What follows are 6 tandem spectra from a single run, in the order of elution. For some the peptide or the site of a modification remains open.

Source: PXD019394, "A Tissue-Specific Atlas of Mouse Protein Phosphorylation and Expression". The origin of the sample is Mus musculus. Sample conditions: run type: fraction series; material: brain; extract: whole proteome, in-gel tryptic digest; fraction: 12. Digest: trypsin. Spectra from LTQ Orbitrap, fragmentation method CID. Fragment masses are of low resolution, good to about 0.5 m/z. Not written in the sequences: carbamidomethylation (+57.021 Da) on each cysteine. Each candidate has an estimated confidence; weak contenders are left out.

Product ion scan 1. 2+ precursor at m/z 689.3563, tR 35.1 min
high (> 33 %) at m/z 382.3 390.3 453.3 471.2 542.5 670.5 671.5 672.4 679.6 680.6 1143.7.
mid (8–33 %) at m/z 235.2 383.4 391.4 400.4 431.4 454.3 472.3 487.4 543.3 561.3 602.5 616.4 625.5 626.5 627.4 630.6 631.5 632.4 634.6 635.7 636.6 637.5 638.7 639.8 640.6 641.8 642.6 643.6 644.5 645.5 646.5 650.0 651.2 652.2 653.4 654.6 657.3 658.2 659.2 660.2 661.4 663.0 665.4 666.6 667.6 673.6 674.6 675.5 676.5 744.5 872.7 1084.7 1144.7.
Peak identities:
- y3 +HFK, 431.4
- y5 +TV, 631.5
- y6 +I, 744.5
- y7 +K, 872.7
- y10++ +SED, 602.5
- b10, 1084.7
- y5 13C, 632.4
Top hit: SSSEDKITVHFK (very likely)
PTMs: none
Elemental formula: C60H96N16O21
Precursor error: +3.2 ppm
Protein match: Adrenodoxin, mitochondrial (Fdx1, P46656)
Observed mass: 1376.698 Da

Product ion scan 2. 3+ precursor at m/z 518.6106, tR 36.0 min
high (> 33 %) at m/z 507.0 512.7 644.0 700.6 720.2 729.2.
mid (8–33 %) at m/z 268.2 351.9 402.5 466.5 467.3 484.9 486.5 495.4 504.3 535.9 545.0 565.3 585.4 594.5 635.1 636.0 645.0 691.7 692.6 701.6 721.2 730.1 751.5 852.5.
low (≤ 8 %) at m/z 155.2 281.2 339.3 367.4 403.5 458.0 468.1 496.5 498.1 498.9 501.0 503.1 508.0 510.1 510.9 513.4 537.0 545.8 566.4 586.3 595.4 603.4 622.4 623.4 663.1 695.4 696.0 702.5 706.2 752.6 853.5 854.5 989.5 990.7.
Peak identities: nothing assigned
Top hit: no peptide assigned
Observed mass: 1552.810 Da

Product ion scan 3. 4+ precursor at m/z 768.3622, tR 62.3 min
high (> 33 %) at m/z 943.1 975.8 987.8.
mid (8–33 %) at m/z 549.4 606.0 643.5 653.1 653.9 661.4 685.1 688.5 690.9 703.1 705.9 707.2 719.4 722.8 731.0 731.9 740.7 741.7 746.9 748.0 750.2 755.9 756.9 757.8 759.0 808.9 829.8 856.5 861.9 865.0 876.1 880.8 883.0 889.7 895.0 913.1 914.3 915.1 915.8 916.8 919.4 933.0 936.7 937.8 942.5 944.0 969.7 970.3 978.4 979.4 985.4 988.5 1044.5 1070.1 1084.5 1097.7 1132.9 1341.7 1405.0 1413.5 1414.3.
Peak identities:
- y6, 688.5
- y19++, 987.8
- b6, 661.4
- b10, 1097.7
- b20++, 1084.5
- b27++, 1413.5
Top hit: IEPFSSPPELPDVM[Oxidation]KPQDSGGSANEQAVQ (very likely)
PTMs: oxidation on M14
Elemental formula: C131H204N34O49S
Precursor error: -1.3 ppm
Protein match: Elongin-B (Elob, P62869)
Observed mass: 3069.420 Da

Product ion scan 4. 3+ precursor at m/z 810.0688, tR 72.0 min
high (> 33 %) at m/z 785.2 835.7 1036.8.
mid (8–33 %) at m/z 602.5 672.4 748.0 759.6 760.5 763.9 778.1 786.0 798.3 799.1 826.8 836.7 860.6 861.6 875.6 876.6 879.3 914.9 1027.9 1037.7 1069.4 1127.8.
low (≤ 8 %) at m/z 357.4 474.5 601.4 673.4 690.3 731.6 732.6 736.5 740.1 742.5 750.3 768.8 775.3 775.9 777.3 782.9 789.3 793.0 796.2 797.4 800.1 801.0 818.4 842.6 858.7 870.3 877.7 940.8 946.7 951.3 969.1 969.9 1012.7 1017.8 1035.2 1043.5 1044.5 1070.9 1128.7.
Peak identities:
- y4, 474.5
- y5 +Q, 602.5
- y6 +E, 731.6
- y8 +GS, 875.6
- y9 +A, 946.7
- y10 +A, 1017.8
- y16++, 736.5
- y17++ +P, 785.2
- y18++ +T, 835.7
- y19++ +S, 879.3
- y20++ +A, 914.9
- y22++ +PF, 1036.8
- b5, 601.4
- b6 +A, 672.4
- b7 +S, 759.6
- b8 +T, 860.6
- b24++, 1127.8
- y18-H2O++, 826.8
- y22-H2O++, 1027.9
- b8-H2O, 842.6
- b23-H2O++, 1069.4
- b6 13C, 673.4
- b7 13C, 760.5
- b8 13C, 861.6
- y8 13C, 876.6
Top hit: GLWPFASTPGGGGPEAAGSEQSLVR (near certain)
PTMs: none
Elemental formula: C107H162N30O35
Precursor error: +1.1 ppm
Protein match: Tumor suppressor candidate 2 (Tusc2, Q9WVF8)
Observed mass: 2427.185 Da

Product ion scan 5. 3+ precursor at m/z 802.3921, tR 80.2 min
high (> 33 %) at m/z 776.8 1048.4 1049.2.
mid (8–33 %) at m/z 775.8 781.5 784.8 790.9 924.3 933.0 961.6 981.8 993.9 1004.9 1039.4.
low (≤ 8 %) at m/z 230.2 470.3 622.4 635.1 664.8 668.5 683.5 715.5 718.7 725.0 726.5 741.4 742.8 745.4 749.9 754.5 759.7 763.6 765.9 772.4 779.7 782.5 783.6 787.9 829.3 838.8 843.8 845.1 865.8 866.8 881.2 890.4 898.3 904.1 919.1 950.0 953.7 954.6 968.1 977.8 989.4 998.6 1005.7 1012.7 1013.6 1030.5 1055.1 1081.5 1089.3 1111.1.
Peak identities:
- y4, 470.3
- y6 +VV, 668.5
- y7 +D, 783.6
- y9 +GL, 953.7
- y14++, 784.8
- y17++ +PVV, 933.0
- y19++ +SG, 1004.9
- y20++ +S, 1048.4
- b10, 1039.4
Top hit: YM[Oxidation]SSGPVVAMVWQGLDVVHASR (very likely)
PTMs: oxidation on M2
Elemental formula: C106H165N29O31S2
Precursor error: -5.1 ppm
Protein match: Nucleoside diphosphate kinase 3 (Nme3, Q9WV85)
Observed mass: 2404.154 Da

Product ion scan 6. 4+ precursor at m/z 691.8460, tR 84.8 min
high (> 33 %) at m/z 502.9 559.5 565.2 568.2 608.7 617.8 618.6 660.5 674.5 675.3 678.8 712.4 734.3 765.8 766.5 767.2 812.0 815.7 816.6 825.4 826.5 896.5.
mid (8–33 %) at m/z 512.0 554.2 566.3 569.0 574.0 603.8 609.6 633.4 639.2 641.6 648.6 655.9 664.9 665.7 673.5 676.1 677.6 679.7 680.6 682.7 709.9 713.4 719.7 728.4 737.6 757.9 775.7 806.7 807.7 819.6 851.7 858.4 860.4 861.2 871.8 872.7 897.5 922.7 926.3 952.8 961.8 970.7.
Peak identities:
- y4, 565.2
- y5 +M[Oxidation], 712.4
- y6 +L, 825.4
- y7 +A, 896.5
- y13++, 765.8
- y14++ +V, 815.7
- y16++ +TL, 922.7
- b11++, 512.0
- b13++ +LV, 617.8
- b16++ +DSI, 775.7
- b20++, 970.7
- y4 13C, 566.3
- y5 13C, 713.4
- y6 13C, 826.5
- y7 13C, 897.5
Top hit: LGTLHGGLTATLVDSISTMALM[Oxidation]CTER (very likely)
PTMs: oxidation on M22
Elemental formula: C115H198N32O40S3
Precursor error: -2.0 ppm
Protein match: Acyl-coenzyme A thioesterase 13 (Acot13, Q9CQR4)
Observed mass: 2763.355 Da